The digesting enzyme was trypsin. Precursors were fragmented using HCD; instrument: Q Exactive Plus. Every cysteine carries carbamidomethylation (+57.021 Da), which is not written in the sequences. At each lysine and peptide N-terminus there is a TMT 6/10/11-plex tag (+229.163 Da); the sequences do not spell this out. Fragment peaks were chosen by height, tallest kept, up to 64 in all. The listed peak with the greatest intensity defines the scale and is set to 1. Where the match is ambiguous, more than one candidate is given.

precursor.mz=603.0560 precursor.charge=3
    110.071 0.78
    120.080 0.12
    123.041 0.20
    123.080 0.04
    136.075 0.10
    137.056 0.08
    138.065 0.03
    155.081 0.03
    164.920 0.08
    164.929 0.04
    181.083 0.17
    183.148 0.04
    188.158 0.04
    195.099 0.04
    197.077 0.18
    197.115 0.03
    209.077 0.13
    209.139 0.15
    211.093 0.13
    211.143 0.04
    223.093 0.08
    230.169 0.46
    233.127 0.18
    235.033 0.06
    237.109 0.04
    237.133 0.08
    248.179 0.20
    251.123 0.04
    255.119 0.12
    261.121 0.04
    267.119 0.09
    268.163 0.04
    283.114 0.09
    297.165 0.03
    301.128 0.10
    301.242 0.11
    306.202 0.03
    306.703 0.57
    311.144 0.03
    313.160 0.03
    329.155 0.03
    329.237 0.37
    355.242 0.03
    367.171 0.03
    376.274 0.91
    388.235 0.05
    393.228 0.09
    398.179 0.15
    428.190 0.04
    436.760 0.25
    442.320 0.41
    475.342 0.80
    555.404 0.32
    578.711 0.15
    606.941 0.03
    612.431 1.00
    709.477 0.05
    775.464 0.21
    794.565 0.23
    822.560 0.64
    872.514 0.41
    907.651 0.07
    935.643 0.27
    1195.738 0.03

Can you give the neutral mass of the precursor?
Result 1806.146 Da; calc: (m/z − 1.00728) × 3.

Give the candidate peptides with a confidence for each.
VLLGPLLPYHVK
Confidence: secure

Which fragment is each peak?
m/z 110.071: imm H
m/z 136.075: imm Y
m/z 155.081: int(GP)
m/z 183.148: int(PL-CO)
m/z 209.139: int(HV-CO)
m/z 211.143: int(PL)
m/z 230.169: tag ion
m/z 233.127: int(PY-CO)
m/z 237.133: int(HV)
m/z 261.121: int(PY)
m/z 268.163: int(LGP)
m/z 301.128: int(YH)
m/z 301.242: a1
m/z 306.703: y3^2+
m/z 329.237: b1
m/z 376.274: y1
m/z 388.235: y4^2+
m/z 398.179: int(PYH)
m/z 436.760: y5^2+
m/z 442.320: b2
m/z 475.342: y2
m/z 555.404: b3
m/z 612.431: b4
m/z 709.477: b5
m/z 775.464: y4
m/z 794.565: a6
m/z 822.560: b6
m/z 872.514: y5
m/z 907.651: a7
m/z 935.643: b7
m/z 1195.738: y8

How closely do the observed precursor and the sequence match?
The m/z should be 603.0585 in theory, so the error is -4.2 ppm.